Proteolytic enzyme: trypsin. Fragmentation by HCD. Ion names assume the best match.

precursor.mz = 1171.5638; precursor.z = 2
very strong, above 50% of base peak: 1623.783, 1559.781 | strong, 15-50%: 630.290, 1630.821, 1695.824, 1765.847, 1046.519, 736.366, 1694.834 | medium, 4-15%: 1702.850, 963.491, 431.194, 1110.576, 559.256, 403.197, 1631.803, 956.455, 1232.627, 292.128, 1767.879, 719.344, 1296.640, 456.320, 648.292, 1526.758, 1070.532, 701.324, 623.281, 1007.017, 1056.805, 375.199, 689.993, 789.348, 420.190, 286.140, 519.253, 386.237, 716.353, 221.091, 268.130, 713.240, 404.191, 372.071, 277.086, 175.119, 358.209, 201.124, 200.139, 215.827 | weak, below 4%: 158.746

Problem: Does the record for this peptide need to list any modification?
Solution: Yes. Modification(s): oxidation on M16.

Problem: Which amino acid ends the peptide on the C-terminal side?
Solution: Arginine, i.e. R.

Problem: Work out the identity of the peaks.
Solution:
y1: 175.119
y3: 375.199
y5: 623.281
y6: 736.366
y8: 963.491
y9: 1110.576
y10: 1296.640
y13: 1623.783
y14: 1694.834
y15: 1765.847
b3: 286.140
b6: 648.292
b7: 719.344
y13-CH4SO: 1559.781
y14-CH4SO: 1630.821
b3-H2O: 268.130
b4-H2O: 431.194
b5-H2O: 559.256
b6-H2O: 630.290
b7-H2O: 701.324
a2: 201.124
int GY: 221.091
int YQ: 292.128
int GYQA: 420.190
y14 13C: 1695.824

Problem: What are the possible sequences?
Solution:
1. EVGYQAAPTEWFQVLM[+15.9949]TAER (0.99)

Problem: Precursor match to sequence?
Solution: The computed m/z is 1171.5597; the error is therefore +3.5 ppm.